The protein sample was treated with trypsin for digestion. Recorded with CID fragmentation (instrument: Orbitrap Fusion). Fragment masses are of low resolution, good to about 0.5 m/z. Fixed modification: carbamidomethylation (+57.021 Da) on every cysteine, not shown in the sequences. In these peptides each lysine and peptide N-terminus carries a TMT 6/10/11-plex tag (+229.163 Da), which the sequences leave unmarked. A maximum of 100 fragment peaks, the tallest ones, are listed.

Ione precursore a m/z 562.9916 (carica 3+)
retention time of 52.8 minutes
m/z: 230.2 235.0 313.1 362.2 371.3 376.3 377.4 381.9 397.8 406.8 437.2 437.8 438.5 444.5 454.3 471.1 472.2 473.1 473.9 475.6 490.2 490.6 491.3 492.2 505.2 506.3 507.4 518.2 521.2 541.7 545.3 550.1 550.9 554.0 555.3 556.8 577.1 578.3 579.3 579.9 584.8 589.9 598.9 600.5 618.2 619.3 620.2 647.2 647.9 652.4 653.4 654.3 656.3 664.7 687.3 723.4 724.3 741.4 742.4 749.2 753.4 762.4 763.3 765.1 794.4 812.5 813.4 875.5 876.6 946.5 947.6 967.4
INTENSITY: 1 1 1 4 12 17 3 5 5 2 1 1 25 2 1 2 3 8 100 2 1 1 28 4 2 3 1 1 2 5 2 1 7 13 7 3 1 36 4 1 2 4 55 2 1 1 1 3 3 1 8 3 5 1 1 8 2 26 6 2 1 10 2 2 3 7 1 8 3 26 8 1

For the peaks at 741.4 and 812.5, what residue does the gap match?
Difference 71.1, in line with alanine (A) (residue mass 71.0).

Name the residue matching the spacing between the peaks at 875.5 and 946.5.
The separation is 71.0, consistent with alanine (A) at residue mass 71.0.

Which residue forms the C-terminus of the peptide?
That is lysine (K).

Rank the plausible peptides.
NALAYLAYSDK (prob. 99%)

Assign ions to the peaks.
* 376.3 = y1 +K
* 491.3 = y2 +D
* 578.3 = y3 +S
* 741.4 = y4 +Y
* 371.3 = y4²⁺
* 812.5 = y5 +A
* 406.8 = y5²⁺
* 762.4 = b5
* 381.9 = b5²⁺
* 875.5 = b6 +L
* 438.5 = b6²⁺
* 946.5 = b7 +A
* 473.9 = b7²⁺
* 555.3 = b8²⁺ +Y
* 598.9 = b9²⁺ +S
* 656.3 = b10²⁺ +D
* 723.4 = y4-H2O
* 794.4 = y5-H2O
* 589.9 = b9-H2O²⁺
* 377.4 = y1 13C
* 492.2 = y2 13C
* 579.3 = y3 13C
* 742.4 = y4 13C
* 763.3 = b5 13C
* 813.4 = y5 13C
* 876.6 = b6 13C
* 947.6 = b7 13C

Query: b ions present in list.
b5, b6, b7, b8, b9 and b10.

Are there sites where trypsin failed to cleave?
Zero missed sites.

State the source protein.
Protein CreA (creA, P0AE93), residues 127 to 137.

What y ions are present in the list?
y1, y2, y3, y4 and y5.